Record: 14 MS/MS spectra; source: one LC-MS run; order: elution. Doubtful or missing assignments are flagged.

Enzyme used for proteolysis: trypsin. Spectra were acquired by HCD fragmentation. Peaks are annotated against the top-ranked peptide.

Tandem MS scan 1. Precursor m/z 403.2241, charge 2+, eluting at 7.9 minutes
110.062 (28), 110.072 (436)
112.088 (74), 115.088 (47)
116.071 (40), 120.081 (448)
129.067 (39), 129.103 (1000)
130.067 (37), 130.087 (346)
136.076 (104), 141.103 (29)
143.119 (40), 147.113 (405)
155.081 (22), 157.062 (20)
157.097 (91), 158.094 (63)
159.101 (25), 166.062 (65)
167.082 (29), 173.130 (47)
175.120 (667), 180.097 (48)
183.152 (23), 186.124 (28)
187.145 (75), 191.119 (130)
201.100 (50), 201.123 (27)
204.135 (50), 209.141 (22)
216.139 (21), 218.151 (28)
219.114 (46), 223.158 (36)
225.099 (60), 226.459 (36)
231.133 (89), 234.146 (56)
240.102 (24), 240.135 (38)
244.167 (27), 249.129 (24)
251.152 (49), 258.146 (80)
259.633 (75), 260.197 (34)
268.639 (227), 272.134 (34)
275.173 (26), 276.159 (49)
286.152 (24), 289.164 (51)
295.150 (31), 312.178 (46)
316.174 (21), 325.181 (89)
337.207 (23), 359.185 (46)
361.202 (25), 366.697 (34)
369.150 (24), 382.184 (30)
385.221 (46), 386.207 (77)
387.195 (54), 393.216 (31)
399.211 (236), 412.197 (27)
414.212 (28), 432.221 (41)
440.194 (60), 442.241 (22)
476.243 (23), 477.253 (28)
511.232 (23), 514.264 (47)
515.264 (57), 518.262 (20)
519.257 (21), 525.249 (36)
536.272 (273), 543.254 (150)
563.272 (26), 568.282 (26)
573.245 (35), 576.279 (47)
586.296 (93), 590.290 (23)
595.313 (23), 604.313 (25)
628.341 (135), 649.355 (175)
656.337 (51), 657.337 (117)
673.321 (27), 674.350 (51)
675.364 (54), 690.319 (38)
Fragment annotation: 175.120 -> y1, 312.178 -> y2, 399.211 -> y3, 536.272 -> y4, 268.639 -> y4++, 649.355 -> y5, 325.181 -> y5++, 157.097 -> b2, 316.174 -> b6++, 158.094 -> y1-NH3, 295.150 -> y2-NH3, 382.184 -> y3-NH3, 518.262 -> y4-H2O, 259.633 -> y4-H2O++, 129.103 -> a2, 223.158 -> int. LH-CO, 225.099 -> int. HS, 251.152 -> int. LH, 110.072 -> Imm-H, 112.088 -> Imm-R-NH3
Candidates, best first:
#1 GVLHSHR, likely
Observed mass: 804.434 Da

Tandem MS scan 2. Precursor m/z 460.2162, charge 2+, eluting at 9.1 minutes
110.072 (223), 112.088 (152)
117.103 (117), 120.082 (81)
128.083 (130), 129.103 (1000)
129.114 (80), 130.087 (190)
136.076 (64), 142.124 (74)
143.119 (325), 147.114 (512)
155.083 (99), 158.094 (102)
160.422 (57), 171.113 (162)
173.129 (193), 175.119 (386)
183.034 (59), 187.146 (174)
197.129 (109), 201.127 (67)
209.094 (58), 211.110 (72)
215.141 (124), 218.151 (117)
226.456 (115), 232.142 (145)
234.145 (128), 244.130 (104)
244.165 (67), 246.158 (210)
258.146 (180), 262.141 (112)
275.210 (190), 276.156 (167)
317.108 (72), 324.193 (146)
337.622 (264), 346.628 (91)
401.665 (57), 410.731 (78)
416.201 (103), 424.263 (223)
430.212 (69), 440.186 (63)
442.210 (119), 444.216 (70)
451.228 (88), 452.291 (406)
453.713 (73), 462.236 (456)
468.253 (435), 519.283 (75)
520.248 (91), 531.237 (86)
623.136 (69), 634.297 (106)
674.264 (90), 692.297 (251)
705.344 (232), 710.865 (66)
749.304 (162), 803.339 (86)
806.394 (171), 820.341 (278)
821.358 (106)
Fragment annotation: nothing assigned
Candidates, best first: unidentified
Observed mass: 918.418 Da

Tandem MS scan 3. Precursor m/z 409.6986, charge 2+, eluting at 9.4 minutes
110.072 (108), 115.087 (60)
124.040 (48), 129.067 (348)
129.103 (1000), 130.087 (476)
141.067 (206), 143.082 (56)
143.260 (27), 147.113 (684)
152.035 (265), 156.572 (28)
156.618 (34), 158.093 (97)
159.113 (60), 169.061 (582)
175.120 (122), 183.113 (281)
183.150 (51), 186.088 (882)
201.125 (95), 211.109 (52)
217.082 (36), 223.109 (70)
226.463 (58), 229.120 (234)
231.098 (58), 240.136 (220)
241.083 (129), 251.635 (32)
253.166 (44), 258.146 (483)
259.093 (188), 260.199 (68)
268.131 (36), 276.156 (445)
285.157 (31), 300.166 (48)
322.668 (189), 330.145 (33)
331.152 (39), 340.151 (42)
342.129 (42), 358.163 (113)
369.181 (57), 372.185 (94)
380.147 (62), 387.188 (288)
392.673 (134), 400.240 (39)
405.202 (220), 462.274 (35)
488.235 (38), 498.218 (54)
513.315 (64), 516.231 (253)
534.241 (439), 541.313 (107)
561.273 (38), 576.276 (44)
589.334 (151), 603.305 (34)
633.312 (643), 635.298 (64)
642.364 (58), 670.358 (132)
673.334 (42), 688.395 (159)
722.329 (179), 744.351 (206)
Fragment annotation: 147.113 -> y1, 276.156 -> y2, 405.202 -> y3, 534.241 -> y4, 633.312 -> y5, 186.088 -> b2, 285.157 -> b3, 129.103 -> y1-H2O, 130.087 -> y1-NH3, 258.146 -> y2-H2O, 387.188 -> y3-H2O, 516.231 -> y4-H2O, 744.351 -> y6-NH3, 372.185 -> y6-H2O++, 169.061 -> b2-NH3, 268.131 -> b3-NH3, 158.093 -> a2, 201.125 -> int. VE-CO, 211.109 -> int. VE-H2O, 229.120 -> int. VE, 231.098 -> int. EE-CO, 241.083 -> int. EE-H2O, 259.093 -> int. EE, 340.151 -> int. VEE-H2O, 358.163 -> int. VEE
Candidates, best first:
#1 GQVEEEK, probable
Calculated mass: 817.3818 Da
Intensity explained: 66%
Observed mass: 817.383 Da

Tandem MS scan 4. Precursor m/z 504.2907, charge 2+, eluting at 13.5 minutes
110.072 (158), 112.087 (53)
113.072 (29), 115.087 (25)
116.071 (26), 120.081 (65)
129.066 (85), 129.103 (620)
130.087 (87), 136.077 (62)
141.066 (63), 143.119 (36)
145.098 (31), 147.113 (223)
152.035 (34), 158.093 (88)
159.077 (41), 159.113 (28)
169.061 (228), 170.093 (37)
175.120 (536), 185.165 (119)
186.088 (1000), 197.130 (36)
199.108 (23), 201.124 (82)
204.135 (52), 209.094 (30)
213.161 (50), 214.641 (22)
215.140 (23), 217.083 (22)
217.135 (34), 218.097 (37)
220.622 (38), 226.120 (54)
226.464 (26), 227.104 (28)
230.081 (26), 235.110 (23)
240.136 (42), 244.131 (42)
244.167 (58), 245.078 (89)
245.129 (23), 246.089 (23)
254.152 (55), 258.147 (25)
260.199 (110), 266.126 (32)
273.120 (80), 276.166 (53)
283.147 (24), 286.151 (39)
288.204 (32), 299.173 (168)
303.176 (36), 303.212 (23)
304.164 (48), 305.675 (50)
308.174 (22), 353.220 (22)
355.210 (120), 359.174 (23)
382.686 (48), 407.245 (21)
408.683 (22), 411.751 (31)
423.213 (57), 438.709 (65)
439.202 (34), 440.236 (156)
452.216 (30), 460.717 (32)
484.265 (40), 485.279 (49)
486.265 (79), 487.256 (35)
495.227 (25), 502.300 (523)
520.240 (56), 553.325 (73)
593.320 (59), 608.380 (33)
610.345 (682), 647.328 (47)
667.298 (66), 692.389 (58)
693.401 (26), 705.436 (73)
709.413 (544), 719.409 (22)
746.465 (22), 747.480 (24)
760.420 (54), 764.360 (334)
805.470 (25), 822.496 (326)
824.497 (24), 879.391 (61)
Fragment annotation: 175.120 -> y1, 303.176 -> y2, 440.236 -> y3, 553.325 -> y4, 610.345 -> y5, 305.675 -> y5++, 709.413 -> y6, 355.210 -> y6++, 822.496 -> y7, 411.751 -> y7++, 186.088 -> b2, 299.173 -> b3, 286.151 -> y2-NH3, 423.213 -> y3-NH3, 593.320 -> y5-NH3, 692.389 -> y6-NH3, 805.470 -> y7-NH3, 169.061 -> b2-NH3, 158.093 -> a2, 185.165 -> int. IV-CO, 213.161 -> int. IV, 266.126 -> int. HQ, 308.174 -> int. GIH, 110.072 -> Imm-H, 112.087 -> Imm-R-NH3
Candidates, best first:
#1 GQIVGIHQR, confident
Calculated mass: 1006.5672 Da
Intensity explained: 50%
Observed mass: 1006.567 Da

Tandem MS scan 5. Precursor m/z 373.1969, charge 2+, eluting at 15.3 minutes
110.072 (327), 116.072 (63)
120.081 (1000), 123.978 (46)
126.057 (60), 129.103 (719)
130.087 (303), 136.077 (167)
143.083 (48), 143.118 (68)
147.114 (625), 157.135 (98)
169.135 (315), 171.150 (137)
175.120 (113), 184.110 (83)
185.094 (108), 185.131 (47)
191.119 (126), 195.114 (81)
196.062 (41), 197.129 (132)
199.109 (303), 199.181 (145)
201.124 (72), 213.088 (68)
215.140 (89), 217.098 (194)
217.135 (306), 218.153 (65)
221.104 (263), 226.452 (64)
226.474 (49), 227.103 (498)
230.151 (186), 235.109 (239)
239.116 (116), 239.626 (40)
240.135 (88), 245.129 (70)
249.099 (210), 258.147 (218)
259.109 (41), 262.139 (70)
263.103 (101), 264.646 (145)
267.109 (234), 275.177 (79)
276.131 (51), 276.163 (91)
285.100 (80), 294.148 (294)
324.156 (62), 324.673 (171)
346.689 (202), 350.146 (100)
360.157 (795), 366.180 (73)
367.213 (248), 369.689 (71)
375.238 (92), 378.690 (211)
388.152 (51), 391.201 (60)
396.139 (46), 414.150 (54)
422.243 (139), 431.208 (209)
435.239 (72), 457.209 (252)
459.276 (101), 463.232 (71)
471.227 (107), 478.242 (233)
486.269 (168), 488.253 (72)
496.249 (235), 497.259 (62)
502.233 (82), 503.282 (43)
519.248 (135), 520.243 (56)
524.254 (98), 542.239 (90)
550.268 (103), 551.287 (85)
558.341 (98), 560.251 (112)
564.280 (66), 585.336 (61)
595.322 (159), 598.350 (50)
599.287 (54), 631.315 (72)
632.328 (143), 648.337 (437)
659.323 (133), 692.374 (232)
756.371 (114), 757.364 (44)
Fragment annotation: nothing assigned
Candidates, best first: none found
Observed mass: 744.379 Da

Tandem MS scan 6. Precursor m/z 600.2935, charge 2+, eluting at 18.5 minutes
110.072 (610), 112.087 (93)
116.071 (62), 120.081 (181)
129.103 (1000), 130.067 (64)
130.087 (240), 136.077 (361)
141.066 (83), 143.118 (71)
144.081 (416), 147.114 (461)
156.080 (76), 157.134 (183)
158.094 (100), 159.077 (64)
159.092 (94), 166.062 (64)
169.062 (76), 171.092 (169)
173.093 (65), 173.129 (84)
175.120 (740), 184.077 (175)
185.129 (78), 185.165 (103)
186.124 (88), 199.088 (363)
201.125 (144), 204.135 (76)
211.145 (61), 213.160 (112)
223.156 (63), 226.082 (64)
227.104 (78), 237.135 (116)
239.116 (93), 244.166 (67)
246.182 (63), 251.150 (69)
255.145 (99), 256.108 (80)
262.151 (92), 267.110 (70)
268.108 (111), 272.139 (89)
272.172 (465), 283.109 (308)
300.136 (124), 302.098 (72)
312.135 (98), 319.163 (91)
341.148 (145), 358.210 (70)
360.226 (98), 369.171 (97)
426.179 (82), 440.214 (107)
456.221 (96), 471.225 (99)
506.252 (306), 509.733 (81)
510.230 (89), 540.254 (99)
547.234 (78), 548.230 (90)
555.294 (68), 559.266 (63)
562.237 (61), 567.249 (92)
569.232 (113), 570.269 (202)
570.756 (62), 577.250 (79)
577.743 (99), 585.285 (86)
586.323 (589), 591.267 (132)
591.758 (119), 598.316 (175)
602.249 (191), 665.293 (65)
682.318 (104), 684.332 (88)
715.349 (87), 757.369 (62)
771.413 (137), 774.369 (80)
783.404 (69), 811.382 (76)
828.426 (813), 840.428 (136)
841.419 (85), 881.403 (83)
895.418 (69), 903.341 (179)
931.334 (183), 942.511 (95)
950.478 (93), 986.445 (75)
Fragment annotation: nothing assigned
Candidates, best first: not identified
Observed mass: 1198.572 Da

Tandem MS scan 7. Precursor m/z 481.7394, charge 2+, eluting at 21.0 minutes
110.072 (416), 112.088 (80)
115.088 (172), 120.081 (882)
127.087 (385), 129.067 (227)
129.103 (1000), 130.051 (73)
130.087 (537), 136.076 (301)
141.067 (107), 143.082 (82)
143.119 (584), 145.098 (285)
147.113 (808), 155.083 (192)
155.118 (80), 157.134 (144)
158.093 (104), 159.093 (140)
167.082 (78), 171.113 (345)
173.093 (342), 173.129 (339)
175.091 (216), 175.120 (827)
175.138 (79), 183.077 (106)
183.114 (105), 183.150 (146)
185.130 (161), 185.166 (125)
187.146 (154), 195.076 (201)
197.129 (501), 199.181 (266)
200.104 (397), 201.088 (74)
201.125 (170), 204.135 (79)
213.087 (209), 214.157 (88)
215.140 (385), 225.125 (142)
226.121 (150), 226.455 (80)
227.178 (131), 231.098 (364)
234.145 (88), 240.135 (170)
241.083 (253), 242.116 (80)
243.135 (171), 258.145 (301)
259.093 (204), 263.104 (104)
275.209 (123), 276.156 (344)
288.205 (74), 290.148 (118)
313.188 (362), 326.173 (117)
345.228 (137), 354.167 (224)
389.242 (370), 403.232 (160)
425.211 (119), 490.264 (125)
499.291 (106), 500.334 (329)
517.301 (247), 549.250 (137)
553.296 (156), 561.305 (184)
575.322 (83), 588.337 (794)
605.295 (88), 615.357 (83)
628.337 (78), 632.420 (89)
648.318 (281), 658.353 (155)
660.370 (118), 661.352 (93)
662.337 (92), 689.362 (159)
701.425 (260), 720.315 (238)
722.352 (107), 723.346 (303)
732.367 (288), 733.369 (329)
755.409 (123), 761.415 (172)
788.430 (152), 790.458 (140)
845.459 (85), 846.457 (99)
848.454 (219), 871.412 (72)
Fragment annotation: nothing assigned
Candidates, best first: none found
Observed mass: 961.464 Da

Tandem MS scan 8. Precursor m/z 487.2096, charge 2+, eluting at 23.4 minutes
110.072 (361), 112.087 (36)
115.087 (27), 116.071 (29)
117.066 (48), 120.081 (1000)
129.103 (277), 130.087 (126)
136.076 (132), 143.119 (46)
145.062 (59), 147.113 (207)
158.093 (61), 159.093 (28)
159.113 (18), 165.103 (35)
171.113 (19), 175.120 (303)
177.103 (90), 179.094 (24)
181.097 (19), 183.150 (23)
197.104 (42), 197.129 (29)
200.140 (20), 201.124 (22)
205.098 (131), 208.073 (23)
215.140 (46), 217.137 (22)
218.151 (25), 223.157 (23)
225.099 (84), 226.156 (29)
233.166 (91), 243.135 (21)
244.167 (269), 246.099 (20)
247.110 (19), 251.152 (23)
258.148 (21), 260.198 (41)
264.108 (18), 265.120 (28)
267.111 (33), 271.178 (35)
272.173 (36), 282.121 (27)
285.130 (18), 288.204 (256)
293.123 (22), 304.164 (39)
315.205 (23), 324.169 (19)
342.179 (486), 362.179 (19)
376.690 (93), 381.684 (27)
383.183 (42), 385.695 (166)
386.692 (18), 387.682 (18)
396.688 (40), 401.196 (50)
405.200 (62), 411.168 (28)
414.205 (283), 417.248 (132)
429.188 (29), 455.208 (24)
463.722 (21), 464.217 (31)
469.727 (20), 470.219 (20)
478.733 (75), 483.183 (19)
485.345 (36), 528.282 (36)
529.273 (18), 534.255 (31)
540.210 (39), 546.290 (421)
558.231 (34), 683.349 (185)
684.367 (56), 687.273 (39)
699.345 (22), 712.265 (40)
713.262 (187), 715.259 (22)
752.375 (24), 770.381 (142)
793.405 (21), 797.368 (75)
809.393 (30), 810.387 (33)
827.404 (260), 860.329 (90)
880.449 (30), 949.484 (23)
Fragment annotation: nothing assigned
Candidates, best first: none found
Observed mass: 972.405 Da

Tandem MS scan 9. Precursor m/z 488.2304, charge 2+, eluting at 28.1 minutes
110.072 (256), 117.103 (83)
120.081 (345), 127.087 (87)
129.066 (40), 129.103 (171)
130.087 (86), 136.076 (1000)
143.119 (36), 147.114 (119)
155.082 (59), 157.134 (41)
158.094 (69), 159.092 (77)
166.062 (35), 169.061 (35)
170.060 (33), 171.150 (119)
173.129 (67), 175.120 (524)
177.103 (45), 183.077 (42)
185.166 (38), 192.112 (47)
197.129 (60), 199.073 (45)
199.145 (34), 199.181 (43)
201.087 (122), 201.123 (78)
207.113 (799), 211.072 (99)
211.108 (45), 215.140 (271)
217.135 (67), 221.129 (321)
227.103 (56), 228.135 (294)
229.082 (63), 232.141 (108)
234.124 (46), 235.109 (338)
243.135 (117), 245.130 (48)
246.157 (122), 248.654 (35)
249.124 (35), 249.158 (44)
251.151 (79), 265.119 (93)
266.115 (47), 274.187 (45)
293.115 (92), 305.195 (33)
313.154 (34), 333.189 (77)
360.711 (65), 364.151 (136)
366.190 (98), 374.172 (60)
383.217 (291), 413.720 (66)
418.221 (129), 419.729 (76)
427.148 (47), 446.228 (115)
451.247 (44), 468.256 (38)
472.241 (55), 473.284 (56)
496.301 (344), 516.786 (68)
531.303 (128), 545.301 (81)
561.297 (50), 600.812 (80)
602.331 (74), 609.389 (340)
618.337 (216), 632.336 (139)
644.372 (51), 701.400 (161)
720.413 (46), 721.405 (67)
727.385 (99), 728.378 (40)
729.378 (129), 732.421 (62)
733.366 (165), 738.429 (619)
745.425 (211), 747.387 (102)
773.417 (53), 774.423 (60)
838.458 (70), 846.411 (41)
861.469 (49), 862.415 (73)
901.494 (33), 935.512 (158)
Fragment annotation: nothing assigned
Candidates, best first: unidentified
Observed mass: 974.446 Da

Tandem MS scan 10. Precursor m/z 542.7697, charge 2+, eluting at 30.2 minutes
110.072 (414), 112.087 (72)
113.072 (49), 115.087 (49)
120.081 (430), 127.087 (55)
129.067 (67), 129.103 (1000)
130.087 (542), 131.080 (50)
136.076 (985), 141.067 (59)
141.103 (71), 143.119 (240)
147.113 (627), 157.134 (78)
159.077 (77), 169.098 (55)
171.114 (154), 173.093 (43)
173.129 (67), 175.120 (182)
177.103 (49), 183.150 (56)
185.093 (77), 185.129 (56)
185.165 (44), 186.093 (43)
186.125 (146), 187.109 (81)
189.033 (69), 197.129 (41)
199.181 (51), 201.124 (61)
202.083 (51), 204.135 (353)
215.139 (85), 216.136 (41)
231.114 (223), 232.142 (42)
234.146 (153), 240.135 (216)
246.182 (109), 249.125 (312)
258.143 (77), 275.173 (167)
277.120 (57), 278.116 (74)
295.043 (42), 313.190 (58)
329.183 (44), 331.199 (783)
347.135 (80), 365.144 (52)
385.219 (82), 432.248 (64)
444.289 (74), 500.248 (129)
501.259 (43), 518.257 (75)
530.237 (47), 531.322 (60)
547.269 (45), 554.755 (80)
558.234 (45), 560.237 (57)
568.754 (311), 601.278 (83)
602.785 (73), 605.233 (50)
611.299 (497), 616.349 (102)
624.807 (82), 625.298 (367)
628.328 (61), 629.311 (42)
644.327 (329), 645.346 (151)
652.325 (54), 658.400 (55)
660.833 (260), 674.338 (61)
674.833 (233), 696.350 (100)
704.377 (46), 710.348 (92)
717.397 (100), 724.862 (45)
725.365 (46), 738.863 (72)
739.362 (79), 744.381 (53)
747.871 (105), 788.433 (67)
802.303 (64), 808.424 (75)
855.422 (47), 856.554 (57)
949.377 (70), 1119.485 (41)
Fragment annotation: 147.113 -> y1, 234.146 -> y2, 331.199 -> y3, 444.289 -> y4, 531.322 -> y5, 808.424 -> y7, 277.120 -> b2, 129.103 -> y1-H2O, 130.087 -> y1-NH3, 216.136 -> y2-H2O, 313.190 -> y3-H2O, 628.328 -> y6-NH3, 249.125 -> a2, 347.135 -> int. YNS-H2O, 365.144 -> int. YNS, 120.081 -> Imm-F, 136.076 -> Imm-Y
Candidates, best first:
#1 EFYNSIPSK, confident
Calculated mass: 1083.5237 Da
Intensity explained: 39%
Observed mass: 1083.525 Da

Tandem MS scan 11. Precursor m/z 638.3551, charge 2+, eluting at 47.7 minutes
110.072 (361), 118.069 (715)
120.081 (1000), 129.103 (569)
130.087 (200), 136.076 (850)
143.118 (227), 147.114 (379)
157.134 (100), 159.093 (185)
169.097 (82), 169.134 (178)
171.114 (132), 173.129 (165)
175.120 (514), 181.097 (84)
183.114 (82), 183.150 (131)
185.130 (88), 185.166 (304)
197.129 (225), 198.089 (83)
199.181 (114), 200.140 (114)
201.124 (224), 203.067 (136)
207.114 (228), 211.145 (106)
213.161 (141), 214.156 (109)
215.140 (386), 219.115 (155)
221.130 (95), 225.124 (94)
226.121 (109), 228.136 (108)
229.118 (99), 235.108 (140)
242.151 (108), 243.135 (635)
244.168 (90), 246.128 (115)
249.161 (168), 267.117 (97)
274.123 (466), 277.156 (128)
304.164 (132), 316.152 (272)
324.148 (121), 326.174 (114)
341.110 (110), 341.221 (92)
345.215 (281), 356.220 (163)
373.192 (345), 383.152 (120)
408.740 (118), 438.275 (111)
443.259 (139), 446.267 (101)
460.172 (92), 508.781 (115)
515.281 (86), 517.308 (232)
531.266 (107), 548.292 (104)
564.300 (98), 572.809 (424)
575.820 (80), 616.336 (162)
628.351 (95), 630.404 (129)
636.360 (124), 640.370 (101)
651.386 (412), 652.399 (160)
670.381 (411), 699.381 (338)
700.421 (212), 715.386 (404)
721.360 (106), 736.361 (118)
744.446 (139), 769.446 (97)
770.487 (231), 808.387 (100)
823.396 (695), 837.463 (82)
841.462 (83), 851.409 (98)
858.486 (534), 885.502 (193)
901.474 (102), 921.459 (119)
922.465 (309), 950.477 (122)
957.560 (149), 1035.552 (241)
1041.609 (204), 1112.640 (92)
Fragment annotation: 175.120 -> y1, 770.487 -> y7, 1041.609 -> y10, 1112.640 -> y11, 235.108 -> b2, 207.114 -> a2, 136.076 -> Imm-Y
Candidates, best first:
#1 YAGDVAQLGIIR, possible
Observed mass: 1274.696 Da

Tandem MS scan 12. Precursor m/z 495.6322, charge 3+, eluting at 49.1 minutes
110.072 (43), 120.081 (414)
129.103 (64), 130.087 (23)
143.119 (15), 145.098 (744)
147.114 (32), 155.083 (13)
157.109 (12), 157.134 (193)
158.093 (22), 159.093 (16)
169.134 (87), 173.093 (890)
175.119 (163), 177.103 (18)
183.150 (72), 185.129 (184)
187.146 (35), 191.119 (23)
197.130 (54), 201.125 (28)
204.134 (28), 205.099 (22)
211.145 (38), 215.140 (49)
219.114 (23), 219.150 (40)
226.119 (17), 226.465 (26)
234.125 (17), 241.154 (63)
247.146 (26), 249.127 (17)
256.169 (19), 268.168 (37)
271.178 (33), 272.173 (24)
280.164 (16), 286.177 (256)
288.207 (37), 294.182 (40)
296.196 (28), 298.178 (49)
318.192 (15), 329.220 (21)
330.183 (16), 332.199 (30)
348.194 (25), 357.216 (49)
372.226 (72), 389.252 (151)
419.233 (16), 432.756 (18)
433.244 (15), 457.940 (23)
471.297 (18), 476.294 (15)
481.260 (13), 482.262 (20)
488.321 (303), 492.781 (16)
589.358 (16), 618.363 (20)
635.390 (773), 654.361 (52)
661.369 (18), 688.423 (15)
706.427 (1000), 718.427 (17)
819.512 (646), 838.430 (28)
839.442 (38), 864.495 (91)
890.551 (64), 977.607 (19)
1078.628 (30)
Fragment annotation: 147.114 -> y1, 204.134 -> y2, 654.361 -> y6, 864.495 -> y8, 432.756 -> y8++, 1078.628 -> y10, 589.358 -> y11++, 457.940 -> y13+++, 211.145 -> b2, 129.103 -> y1-H2O, 130.087 -> y1-NH3, 389.252 -> b4-H2O, 183.150 -> a2, 110.072 -> Imm-H
Candidates, best first:
#1 LPPVTLPIHEALGK, likely
Observed mass: 1483.875 Da
Further peaks fit a co-eluting peptide: TALAFVTLR, 2+, precursor 496.30. Ions: 173.093 -> b2, 175.119 -> y1, 286.177 -> b3, 288.207 -> y2, 357.216 -> b4, 488.321 -> y4, 635.390 -> y5, 706.427 -> y6, 819.512 -> y7, 890.551 -> y8

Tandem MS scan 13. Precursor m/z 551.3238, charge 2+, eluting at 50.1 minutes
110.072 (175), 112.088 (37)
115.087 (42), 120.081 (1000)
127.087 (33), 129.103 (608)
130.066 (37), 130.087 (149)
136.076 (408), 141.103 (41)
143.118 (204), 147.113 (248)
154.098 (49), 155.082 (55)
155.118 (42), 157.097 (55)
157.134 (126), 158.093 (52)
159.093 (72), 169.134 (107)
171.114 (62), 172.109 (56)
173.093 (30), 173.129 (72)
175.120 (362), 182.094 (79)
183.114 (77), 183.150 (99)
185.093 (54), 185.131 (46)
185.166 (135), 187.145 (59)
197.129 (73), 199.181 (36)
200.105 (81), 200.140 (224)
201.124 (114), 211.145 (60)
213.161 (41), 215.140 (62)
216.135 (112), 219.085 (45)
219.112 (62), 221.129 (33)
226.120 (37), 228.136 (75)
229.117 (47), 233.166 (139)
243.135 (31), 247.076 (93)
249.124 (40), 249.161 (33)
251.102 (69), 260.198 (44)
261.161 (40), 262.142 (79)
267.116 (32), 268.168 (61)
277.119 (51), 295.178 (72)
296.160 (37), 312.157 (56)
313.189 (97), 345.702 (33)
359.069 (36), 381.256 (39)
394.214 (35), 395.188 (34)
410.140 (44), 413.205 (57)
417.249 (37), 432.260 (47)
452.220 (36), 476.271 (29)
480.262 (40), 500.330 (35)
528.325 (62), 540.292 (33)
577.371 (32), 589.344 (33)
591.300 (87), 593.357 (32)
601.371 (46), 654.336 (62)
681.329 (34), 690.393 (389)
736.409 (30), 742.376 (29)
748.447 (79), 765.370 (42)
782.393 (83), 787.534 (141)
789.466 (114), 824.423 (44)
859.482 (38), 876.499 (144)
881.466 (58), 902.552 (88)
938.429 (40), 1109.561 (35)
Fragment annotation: 175.120 -> y1, 480.262 -> y4, 690.393 -> y6, 345.702 -> y6++, 789.466 -> y7, 902.552 -> y8, 200.105 -> b2, 313.189 -> b3, 158.093 -> y1-NH3, 182.094 -> b2-H2O, 295.178 -> b3-H2O, 296.160 -> b3-NH3, 172.109 -> a2, 112.088 -> Imm-R-NH3, 120.081 -> Imm-F
Candidates, best first:
#1 QAIVPLTFGR, possible
Observed mass: 1100.633 Da
Further peaks fit a co-eluting peptide: MDYMDLVQNHIDR, 3+, precursor 550.58. Ions: 247.076 -> b2, 410.140 -> b3, 540.292 -> y4, 654.336 -> y5, 782.393 -> y6, 881.466 -> y7

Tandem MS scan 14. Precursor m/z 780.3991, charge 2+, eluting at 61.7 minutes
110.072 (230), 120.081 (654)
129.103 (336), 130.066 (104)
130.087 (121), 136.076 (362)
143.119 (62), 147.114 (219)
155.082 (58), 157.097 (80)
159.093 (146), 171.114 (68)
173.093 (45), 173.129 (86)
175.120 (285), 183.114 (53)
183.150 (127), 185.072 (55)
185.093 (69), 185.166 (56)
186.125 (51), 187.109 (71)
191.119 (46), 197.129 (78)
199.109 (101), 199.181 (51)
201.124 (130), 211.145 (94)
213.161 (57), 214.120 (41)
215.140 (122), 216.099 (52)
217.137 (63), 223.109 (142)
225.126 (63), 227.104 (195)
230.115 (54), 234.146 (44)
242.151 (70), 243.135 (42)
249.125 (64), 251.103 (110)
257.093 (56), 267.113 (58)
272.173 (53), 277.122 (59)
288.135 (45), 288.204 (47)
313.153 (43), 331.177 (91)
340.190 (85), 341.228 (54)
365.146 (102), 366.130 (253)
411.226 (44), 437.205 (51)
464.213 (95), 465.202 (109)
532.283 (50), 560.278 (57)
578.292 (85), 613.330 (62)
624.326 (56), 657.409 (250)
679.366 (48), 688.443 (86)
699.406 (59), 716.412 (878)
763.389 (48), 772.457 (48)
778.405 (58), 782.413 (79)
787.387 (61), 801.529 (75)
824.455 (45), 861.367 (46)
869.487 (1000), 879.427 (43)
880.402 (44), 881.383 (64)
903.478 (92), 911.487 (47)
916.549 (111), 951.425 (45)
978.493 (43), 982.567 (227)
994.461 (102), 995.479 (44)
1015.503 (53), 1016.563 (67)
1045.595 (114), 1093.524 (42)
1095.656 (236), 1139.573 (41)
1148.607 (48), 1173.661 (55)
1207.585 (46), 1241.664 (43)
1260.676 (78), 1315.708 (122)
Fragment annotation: 175.120 -> y1, 288.204 -> y2, 688.443 -> y6, 801.529 -> y7, 916.549 -> y8, 1045.595 -> y9, 1173.661 -> y10, 1260.676 -> y11, 679.366 -> y12++
Candidates, best first:
#1 DSPSQEDLSSLIIR, probable
Calculated mass: 1558.7839 Da
Intensity explained: 8%
Observed mass: 1558.784 Da